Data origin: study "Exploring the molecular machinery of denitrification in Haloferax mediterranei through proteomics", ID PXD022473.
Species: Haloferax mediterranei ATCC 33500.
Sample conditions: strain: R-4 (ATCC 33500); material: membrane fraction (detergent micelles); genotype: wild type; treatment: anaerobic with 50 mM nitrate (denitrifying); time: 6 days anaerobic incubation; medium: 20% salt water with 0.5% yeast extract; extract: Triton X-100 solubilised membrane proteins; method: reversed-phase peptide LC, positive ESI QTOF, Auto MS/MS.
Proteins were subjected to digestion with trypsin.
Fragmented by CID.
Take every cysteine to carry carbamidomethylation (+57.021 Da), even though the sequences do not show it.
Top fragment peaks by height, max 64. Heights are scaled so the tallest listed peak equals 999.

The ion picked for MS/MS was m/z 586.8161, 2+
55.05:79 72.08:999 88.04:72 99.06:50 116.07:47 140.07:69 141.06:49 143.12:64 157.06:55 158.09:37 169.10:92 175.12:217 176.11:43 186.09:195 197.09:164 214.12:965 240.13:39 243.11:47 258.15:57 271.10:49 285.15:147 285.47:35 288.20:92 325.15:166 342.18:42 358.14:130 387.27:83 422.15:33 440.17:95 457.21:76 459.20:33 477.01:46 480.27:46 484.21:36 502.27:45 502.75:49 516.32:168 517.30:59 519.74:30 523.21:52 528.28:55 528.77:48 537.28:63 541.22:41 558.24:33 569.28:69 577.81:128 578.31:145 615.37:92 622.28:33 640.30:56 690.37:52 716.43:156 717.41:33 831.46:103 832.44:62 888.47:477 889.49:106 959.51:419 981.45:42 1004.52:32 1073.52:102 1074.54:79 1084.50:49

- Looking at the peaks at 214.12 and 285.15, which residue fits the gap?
  Gap of 71.03 observed, consistent with residue mass 71.04 for alanine (A).

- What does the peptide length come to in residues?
  11 residues.

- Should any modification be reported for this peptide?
  No, none to report.

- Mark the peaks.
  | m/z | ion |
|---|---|
| 175.12 | y_1 |
| 288.20 | y_2 |
| 387.27 | y_3 |
| 516.32 | y_4 |
| 615.37 | y_5 |
| 716.43 | y_6 |
| 831.46 | y_7 |
| 888.47 | y_8 |
| 959.51 | y_9 |
| 480.27 | y_9++ |
| 537.28 | y_10++ |
| 214.12 | b_2 |
| 285.15 | b_3 |
| 342.18 | b_4 |
| 457.21 | b_5 |
| 558.24 | b_6 |
| 158.09 | y_1-NH3 |
| 528.28 | y_10-H2O++ |
| 528.77 | y_10-NH3++ |
| 197.09 | b_2-NH3 |
| 325.15 | b_4-NH3 |
| 440.17 | b_5-NH3 |
| 541.22 | b_6-NH3 |
| 640.30 | b_7-NH3 |
| 577.81 | p-H2O++ |
| 578.31 | p-NH3++ |
| 186.09 | int(NA) |
| 243.11 | int(NAG) |
| 358.14 | int(NAGD) |
| 72.08 | imm. V |

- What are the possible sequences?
  VNAGDTVEVLR
Confidence: very strong

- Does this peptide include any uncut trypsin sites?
  Count: 0.

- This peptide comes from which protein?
  Large ribosomal subunit protein uL24 (rpl24P, I3R7P8), residues 43 to 53.